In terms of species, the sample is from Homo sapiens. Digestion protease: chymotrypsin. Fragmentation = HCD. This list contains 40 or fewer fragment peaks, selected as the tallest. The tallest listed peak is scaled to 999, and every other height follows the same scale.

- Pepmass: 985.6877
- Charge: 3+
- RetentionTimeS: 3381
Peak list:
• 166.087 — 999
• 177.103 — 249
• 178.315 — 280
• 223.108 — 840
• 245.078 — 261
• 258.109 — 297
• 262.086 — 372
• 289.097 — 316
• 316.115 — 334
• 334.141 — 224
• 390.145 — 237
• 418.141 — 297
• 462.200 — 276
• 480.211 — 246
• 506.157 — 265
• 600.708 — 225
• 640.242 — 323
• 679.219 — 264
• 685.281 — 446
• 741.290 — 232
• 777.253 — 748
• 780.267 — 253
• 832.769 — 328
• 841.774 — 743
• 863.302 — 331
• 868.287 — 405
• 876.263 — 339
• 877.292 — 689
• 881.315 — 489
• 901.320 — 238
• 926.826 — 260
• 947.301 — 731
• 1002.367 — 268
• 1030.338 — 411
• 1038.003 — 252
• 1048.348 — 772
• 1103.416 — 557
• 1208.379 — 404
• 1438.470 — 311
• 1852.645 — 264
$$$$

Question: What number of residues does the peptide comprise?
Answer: Its length is 25 residues.

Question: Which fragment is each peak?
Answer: 166.087 y(1); 223.108 y(2); 245.078 int(ED); 258.109 int(QE); 262.086 int(TC[+57.0215]); 289.097 int(C[+57.0215]Q); 316.115 int(DEA); 334.141 y(3)-H2O; 390.145 int(TC[+57.0215]Q); 418.141 int(C[+57.0215]QE); 462.200 y(4)-H2O; 480.211 y(4); 506.157 int(C[+57.0215]TED); 640.242 y(5); 741.290 y(6); 777.253 b(13)++; 832.769 b(14)-H2O++; 841.774 b(14)++; 868.287 b(15)-H2O++; 876.263 b(7); 877.292 b(15)++; 901.320 y(7); 926.826 b(16)++; 947.301 b(8); 1002.367 y(8); 1030.338 b(9)-H2O; 1048.348 b(9); 1103.416 y(9); 1208.379 b(10); 1438.470 b(12); 1852.645 b(16)

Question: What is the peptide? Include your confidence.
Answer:
#1 C[+57.0215]SEC[+57.0215]HSN[+0.9840]ATC[+57.0215]TEDEAVTTC[+57.0215]TC[+57.0215]QEGF, strong, 90%

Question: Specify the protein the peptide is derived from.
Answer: Uromodulin (UMOD, P07911), residues 32 to 56.

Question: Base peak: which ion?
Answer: The peak at m/z 166.087 is assigned to y(1), which represents the last residue (F), charge 1+.

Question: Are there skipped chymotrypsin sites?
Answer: No.

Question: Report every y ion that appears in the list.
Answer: y1, y2, y4, y5, y6, y7, y8 and y9.